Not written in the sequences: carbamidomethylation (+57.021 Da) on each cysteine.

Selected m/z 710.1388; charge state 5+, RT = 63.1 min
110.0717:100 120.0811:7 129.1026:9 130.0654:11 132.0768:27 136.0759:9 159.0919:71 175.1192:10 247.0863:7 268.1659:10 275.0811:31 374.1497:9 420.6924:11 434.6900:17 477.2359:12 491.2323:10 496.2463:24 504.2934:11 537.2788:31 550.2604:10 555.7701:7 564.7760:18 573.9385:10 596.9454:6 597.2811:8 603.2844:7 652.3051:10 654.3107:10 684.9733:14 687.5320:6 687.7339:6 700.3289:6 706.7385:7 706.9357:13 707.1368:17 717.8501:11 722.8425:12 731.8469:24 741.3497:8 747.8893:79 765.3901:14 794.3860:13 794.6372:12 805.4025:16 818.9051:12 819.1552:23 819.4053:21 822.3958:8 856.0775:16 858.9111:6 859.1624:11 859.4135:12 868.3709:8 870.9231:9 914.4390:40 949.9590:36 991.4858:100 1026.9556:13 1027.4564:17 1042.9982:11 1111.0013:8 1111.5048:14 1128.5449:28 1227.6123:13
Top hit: NCVNKDHLTAATHWASMDPAVVHPELN[Deamidated]GAAYR (0.99)
Chemical formula: C153H232N46O48S2
Calculated mass: 3545.6569 Da
Precursor error: +0.2 ppm
Intensity explained: 79%
Cleavages seen: 20 of 31
Protein match: C-terminal-binding protein 1 (CTBP1, Q13363)
Location: 349-380
Neutral mass: 3545.658 Da
Annotation: [(175.12, "y(1)"), (537.28, "y(5)"), (652.31, "y(6)"), (765.39, "y(7)"), (991.49, "y(9)"), (496.25, "y(9)^2"), (1128.54, "y(10)"), (564.78, "y(10)^2"), (1227.61, "y(11)"), (747.89, "y(14)^2"), (805.40, "y(15)^2"), (870.92, "y(16)^2"), (914.44, "y(17)^2"), (949.96, "y(18)^2"), (1043.00, "y(19)^2"), (741.35, "y(20)^3"), (822.40, "y(23)^3"), (856.08, "y(24)^3"), (275.08, "b(2)"), (374.15, "b(3)"), (868.37, "b(7)"), (434.69, "b(7)^2"), (491.23, "b(8)^2"), (731.85, "b(13)^2"), (550.26, "b(14)^3"), (573.94, "b(15)^3"), (1026.96, "b(18)^2"), (684.97, "b(18)^3"), (1111.00, "b(20)^2"), (555.77, "y(10)-H2O^2"), (654.31, "b(12)-H2O^2"), (722.84, "b(13)-H2O^2"), (247.09, "a(2)"), (706.74, "precursor-NH3^5"), (268.17, "internal PAV"), (504.29, "internal PAVVH"), (110.07, "imm(H)"), (136.08, "imm(Y)"), (159.09, "imm(W)"), (706.94, "precursor-NH3^5 isotope"), (707.14, "precursor-NH3^5 2nd isotope"), (1027.46, "b(18)^2 isotope"), (1111.50, "b(20)^2 isotope")]

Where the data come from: Material from Homo sapiens was analysed. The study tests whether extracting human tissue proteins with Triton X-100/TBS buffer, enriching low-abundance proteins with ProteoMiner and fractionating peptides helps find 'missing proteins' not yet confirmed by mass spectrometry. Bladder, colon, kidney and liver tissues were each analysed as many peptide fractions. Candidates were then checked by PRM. The sample: material: bladder tissue; method: LC-MS/MS, Q Exactive HF. The protein sample was treated with trypsin for digestion. Precursor fragmentation: HCD.